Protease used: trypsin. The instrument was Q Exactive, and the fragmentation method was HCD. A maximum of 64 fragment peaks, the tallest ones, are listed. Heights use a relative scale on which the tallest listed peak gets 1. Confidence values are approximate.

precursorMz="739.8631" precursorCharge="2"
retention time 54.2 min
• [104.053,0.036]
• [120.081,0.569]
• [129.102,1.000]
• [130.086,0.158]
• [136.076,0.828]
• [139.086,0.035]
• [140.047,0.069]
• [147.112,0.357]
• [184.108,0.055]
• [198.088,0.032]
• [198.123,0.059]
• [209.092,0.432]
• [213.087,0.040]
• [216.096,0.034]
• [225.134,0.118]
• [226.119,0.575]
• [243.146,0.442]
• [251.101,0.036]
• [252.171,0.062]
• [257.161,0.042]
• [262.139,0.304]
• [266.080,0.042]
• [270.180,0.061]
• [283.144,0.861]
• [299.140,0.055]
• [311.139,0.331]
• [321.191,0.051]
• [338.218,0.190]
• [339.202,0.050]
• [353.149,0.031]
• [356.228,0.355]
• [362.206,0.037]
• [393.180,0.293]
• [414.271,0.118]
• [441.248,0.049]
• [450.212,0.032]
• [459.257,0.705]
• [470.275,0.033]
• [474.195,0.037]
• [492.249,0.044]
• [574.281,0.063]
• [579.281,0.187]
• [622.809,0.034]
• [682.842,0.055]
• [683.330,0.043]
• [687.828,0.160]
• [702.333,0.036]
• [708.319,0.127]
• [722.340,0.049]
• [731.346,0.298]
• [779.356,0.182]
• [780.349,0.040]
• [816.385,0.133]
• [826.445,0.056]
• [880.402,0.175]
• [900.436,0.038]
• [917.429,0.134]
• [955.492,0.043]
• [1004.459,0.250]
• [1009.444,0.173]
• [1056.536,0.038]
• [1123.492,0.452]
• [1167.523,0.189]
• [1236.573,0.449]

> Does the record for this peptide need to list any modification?
Negative.

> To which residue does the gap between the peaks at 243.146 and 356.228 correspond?
The spacing comes out at 113.082. That corresponds to leucine or isoleucine (L/I), residue mass 113.084.

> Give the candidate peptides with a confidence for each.
NKLNETAESVMDK
How sure: high
Other contenders: none

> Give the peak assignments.
147.112 [y1], 262.139 [y2], 393.180 [y3], 492.249 [y4], 579.281 [y5], 708.319 [y6], 779.356 [y7], 880.402 [y8], 1009.444 [y9], 1123.492 [y10], 1236.573 [y11], 682.842 [y12^2], 243.146 [b2], 356.228 [b3], 470.275 [b4], 900.436 [b8], 129.102 [y1-H2O], 130.086 [y1-NH3], 225.134 [b2-H2O], 226.119 [b2-NH3], 338.218 [b3-H2O], 339.202 [b3-NH3], 683.330 [b6-NH3], 731.346 [precursor-NH3^2], 104.053 [immonium M]

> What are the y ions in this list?
y1, y2, y3, y4, y5, y6, y7, y8, y9, y10, y11 and y12.